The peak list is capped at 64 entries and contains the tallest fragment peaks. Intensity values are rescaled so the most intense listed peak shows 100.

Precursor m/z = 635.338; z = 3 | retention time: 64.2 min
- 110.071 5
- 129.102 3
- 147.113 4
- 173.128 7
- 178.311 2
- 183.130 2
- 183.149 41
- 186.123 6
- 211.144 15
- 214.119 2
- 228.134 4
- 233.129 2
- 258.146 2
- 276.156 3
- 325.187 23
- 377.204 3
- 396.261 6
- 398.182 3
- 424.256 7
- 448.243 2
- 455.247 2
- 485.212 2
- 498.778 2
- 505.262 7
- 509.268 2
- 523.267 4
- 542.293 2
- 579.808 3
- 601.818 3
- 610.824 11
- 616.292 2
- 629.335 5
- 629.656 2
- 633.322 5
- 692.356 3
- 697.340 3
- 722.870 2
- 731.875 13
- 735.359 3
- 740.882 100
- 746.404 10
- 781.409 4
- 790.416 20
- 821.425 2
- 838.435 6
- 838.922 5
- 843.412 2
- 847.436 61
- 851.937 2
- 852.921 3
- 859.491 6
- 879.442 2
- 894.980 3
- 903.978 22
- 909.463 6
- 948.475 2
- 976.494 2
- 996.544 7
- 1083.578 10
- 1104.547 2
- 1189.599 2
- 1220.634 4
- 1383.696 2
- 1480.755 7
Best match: PINVPYHSHLLQGATEK (99%)
PTMs: none
Formula: C86H134N24O25
Monoisotopic mass: 1902.9952 Da
Share of listed intensity explained: 92%
Cleavages seen: 16 of 16
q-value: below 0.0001
Interpreted peaks: 110.071 [immonium H] | 129.102 [y1-H2O] | 147.113 [y1] | 183.149 [a2] | 186.123 [NV-CO internal] | 211.144 [b2] | 214.119 [NV internal] | 228.134 [IN internal] | 258.146 [y2-H2O] | 276.156 [y2] | 325.187 [b3] | 377.204 [y3] | 396.261 [a4] | 398.182 [PYH internal] | 424.256 [b4] | 448.243 [y4] | 485.212 [PYHS internal] | 498.778 [y9++] | 505.262 [y5] | 523.267 [b9++] | 542.293 [y10++] | 579.808 [b10++] | 601.818 [y11-H2O++] | 610.824 [y11++] | 616.292 [y6-NH3] | 629.335 [parent-H2O+++] | 629.656 [parent-NH3+++] | 633.322 [y6] | 692.356 [y12++] | 731.875 [y13-H2O++] | 735.359 [PYHSHL internal] | 740.882 [y13++] | 746.404 [y7] | 781.409 [y14-H2O++] | 790.416 [y14++] | 821.425 [b7] | 838.435 [y15-H2O++] | 838.922 [y15-NH3++] | 847.436 [y15++] | 859.491 [y8] | 879.442 [b16++] | 894.980 [y16-H2O++] | 903.978 [y16++] | 996.544 [y9] | 1083.578 [y10] | 1220.634 [y11] | 1383.696 [y12] | 1480.755 [y13]

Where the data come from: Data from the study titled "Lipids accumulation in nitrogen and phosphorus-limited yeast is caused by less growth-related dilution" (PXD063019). Species in the dataset: Yarrowia lipolytica and Rhodotorula toruloides. Conditions of this sample: strain: IFO0880; material: cells; method: label-free data-dependent acquisition, Orbitrap Fusion Lumos. Protease: trypsin. Fragmentation = HCD.